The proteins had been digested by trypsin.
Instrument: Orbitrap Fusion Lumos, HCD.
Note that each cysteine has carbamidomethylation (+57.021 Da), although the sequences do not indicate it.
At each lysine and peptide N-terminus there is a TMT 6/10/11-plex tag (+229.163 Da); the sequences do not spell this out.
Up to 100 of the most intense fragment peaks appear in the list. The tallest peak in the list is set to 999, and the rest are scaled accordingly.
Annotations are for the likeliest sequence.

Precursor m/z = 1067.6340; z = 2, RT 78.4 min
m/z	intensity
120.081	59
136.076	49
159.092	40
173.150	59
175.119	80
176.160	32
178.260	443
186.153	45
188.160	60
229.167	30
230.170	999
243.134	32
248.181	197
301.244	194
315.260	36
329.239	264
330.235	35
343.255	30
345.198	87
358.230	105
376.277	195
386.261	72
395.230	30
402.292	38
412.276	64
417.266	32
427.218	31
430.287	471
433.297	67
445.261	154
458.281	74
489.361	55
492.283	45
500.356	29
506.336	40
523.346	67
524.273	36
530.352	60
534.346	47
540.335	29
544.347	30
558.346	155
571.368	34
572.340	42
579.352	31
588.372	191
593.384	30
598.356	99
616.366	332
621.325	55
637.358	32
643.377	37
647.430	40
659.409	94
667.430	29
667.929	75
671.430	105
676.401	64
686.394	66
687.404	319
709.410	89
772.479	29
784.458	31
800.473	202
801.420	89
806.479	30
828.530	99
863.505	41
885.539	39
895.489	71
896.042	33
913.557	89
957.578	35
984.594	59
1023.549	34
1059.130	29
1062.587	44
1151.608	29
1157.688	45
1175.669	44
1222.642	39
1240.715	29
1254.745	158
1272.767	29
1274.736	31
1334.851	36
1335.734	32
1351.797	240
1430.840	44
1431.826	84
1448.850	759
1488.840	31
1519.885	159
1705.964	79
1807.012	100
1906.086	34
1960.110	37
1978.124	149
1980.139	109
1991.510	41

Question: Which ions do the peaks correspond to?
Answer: 376.277 -> y1 | 433.297 -> y2 | 534.346 -> y3 | 647.430 -> y4 | 863.505 -> y6 | 667.430 -> y8(2+) | 345.198 -> b1 | 458.281 -> b2 | 571.368 -> b3 | 686.394 -> b4 | 801.420 -> b5 | 1254.745 -> b7-NH3 | 430.287 -> a2 | 1059.130 -> precursor-NH3(2+) | 230.170 -> tag ion

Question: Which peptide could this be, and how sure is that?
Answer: DLLDDLKSELTGK, confident
Likely co-fragmented peptide: QSIIELAQQWGEFK [z=2] - 445.261 -> b2 | 523.346 -> y2 | 558.346 -> b3 | 671.430 -> b4 | 709.410 -> y4 | 800.473 -> b5 | 895.489 -> y5 | 913.557 -> b6 | 984.594 -> b7 | 1023.549 -> y6 | 1151.608 -> y7 | 1222.642 -> y8 | 1240.715 -> b9 | 1335.734 -> y9